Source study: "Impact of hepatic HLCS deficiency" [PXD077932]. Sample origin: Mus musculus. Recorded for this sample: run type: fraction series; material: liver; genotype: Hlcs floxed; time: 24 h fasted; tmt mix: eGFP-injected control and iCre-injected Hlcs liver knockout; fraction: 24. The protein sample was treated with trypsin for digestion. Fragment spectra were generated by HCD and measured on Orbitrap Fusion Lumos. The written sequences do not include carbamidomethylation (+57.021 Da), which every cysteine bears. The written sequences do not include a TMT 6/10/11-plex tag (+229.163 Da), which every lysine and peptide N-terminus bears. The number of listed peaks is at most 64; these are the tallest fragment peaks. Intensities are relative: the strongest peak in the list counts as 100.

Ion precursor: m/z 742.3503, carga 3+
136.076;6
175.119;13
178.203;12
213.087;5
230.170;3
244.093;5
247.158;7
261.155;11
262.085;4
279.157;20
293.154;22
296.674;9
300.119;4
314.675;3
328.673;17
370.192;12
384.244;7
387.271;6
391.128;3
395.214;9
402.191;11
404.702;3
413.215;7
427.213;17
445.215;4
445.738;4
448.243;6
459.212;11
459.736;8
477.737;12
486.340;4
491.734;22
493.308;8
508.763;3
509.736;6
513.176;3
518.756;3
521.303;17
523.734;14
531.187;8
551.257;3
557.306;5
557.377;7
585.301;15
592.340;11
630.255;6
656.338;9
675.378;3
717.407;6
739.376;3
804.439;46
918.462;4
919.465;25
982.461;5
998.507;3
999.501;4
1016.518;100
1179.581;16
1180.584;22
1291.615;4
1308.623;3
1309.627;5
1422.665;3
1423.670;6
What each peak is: 175.119 [y1]; 387.271 [y3]; 486.340 [y4]; 557.377 [y5]; 717.407 [y6]; 804.439 [y7]; 919.465 [y8]; 1016.518 [y9]; 508.763 [y9(2+)]; 1179.581 [y10]; 1308.623 [y11]; 1422.665 [y12]; 448.243 [b2]; 585.301 [b3]; 293.154 [b3(2+)]; 656.338 [b4]; 328.673 [b4(2+)]; 402.191 [b5(2+)]; 459.212 [b6(2+)]; 523.734 [b7(2+)]; 998.507 [y9-18]; 999.501 [y9-17]; 384.244 [b2-64]; 521.303 [b3-64]; 592.340 [b4-64]; 739.376 [b5-64]; 982.461 [b7-64]; 557.306 [a3]; 213.087 [PD internal]; 244.093 [NE internal]; 262.085 [M(ox)N internal]; 300.119 [PDS internal]; 391.128 [M(ox)NE internal]; 531.187 [PDSCA internal]; 630.255 [PDSCAV internal]; 136.076 [immonium Y]; 230.170 [whole tag]; 1180.584 [y10 13C]
Match: M(ox)AHAM(ox)NEYPDSCAVLVR (99%)
Mods: oxidation on M1 and oxidation on M5; Monoisotopic mass: 2224.0278 Da; Precursor error: +0.6 ppm; Share of listed intensity explained: 69%; Bonds covered: 14 of 16; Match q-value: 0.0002; Source protein: Methylthioribulose-1-phosphate dehydratase (Apip, Q9WVQ5); Protein positions: 176-192; Order taken from the database: M1-A2, L15-V16